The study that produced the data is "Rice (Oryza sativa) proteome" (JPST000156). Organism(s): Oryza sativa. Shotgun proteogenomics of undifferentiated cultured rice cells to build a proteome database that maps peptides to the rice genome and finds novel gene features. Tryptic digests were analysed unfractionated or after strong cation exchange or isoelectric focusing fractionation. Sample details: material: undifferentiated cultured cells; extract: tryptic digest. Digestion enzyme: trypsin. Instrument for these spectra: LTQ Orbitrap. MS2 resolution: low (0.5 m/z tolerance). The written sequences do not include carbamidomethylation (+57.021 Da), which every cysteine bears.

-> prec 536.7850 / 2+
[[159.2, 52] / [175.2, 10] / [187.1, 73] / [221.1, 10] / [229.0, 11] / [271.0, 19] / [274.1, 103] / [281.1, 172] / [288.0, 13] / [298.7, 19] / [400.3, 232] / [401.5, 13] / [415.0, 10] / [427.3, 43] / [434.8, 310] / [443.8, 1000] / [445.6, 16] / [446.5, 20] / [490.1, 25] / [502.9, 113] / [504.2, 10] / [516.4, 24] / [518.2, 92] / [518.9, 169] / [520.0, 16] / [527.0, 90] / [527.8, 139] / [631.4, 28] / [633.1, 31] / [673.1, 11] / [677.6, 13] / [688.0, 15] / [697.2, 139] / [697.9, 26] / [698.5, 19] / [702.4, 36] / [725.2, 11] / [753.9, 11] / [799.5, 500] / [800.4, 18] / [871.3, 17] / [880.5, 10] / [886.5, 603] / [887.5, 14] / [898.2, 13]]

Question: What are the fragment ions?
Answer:
mz,ion
516.4,y4
631.4,y5 +D
702.4,y6 +A
799.5,y7 +P
400.3,y7^2
886.5,y8 +S
443.8,y8^2
187.1,b2 +SV
274.1,b3 +S
434.8,y8-H2O^2
159.2,a2
527.8,prec-H2O^2
800.4,y7 M+1
887.5,y8 M+1

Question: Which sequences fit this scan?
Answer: SVSPADDILR - 99%

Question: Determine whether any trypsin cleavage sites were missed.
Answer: None.